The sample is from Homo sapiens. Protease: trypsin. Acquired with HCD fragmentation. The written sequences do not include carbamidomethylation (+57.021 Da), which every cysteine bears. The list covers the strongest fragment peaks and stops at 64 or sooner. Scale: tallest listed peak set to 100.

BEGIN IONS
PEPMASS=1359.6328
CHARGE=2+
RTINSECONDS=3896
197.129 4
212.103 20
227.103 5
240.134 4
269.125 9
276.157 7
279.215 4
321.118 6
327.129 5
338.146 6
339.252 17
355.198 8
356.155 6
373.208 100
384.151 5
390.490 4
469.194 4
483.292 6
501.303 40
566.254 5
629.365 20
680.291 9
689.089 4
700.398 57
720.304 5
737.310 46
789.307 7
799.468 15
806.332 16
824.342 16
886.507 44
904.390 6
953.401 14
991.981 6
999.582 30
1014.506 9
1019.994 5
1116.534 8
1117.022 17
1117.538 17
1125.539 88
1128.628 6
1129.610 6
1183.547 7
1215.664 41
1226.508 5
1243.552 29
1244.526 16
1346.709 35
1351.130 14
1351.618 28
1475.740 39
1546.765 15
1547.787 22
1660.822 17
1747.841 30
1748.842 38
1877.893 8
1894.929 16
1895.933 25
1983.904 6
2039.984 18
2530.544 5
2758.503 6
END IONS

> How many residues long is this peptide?
Length: 25 residues.

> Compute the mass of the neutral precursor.
2717.251 Da, calculated as (m/z − 1.00728) × 2.

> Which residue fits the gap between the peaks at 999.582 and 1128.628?
The match is glutamate (E): gap 129.046, residue mass 129.043.

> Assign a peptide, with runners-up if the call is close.
1. (-17.03)-QLEDPNGSFSNAEMSELSVAQKPEK | near certain, 99%

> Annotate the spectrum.
a2 at 197.129; internal PN at 212.103; internal PE at 227.103; internal PNG at 269.125; y2 at 276.157; internal DPN at 327.129; y3-H2O at 355.198; internal PNGS at 356.155; y3 at 373.208; internal DPNG at 384.151; b4 at 469.194; y4-H2O at 483.292; y4 at 501.303; y5 at 629.365; b6 at 680.291; y6 at 700.398; b7 at 737.310; y7 at 799.468; b8-H2O at 806.332; b8 at 824.342; y8 at 886.507; b9-H2O at 953.401; y9 at 999.582; y19++ at 1019.994; y21-H2O++ at 1116.534; y21-NH3++ at 1117.022; y21++ at 1125.539; y10 at 1128.628; y11 at 1215.664; b12-NH3 at 1226.508; y12 at 1346.709; p-NH3++ at 1351.130; y13 at 1475.740; y14 at 1546.765; y15 at 1660.822; y16 at 1747.841; y16 M+1 at 1748.842; y17-NH3 at 1877.893; y17 at 1894.929; y17 M+1 at 1895.933

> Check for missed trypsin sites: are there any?
Missed cleavages: none.

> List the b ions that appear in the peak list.
b4, b6, b7 and b8.

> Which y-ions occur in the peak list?
y2, y3, y4, y5, y6, y7, y8, y9, y10, y11, y12, y13, y14, y15, y16, y17, y19 and y21.